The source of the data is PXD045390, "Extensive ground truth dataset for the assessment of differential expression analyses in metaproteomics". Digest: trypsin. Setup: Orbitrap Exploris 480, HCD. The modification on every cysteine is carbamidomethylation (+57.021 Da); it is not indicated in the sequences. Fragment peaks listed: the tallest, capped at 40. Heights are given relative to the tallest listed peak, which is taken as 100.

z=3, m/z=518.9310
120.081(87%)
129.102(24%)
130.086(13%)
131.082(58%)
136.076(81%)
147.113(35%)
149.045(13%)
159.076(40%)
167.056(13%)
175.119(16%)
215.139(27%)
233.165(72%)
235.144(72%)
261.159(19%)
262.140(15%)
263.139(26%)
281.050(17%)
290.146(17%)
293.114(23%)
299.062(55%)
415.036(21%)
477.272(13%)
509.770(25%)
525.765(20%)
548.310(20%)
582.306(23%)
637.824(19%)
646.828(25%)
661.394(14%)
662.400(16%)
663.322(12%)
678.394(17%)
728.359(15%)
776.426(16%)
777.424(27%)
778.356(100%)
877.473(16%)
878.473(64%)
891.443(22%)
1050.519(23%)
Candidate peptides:
- VYELGDEAGKGAAFK	0.99
Mods: none
Mass error: -0.9 ppm
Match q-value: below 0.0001
Precursor neutral mass: 1553.771 Da
Residues the ladder does not order: G5-D6, E7-A8, G9-F14
Fragment assignments:
120.081(87%) <immonium F>
129.102(24%) <y1-H2O>
130.086(13%) <y1-NH3>
131.082(58%) <?>
136.076(81%) <immonium Y>
147.113(35%) <y1>
149.045(13%) <?>
159.076(40%) <?>
167.056(13%) <?>
175.119(16%) <?>
215.139(27%) <?>
233.165(72%) <?>
235.144(72%) <a2>
261.159(19%) <?>
262.140(15%) <?>
263.139(26%) <b2>
281.050(17%) <?>
290.146(17%) <?>
293.114(23%) <int. YE>
299.062(55%) <?>
415.036(21%) <?>
477.272(13%) <?>
509.770(25%) <?>
525.765(20%) <y11++>
548.310(20%) <?>
582.306(23%) <y12++>
637.824(19%) <y13-H2O++>
646.828(25%) <y13++>
661.394(14%) <?>
662.400(16%) <?>
663.322(12%) <?>
678.394(17%) <y7>
728.359(15%) <y14++>
776.426(16%) <?>
777.424(27%) <?>
778.356(100%) <?>
877.473(16%) <?>
878.473(64%) <y9>
891.443(22%) <?>
1050.519(23%) <y11>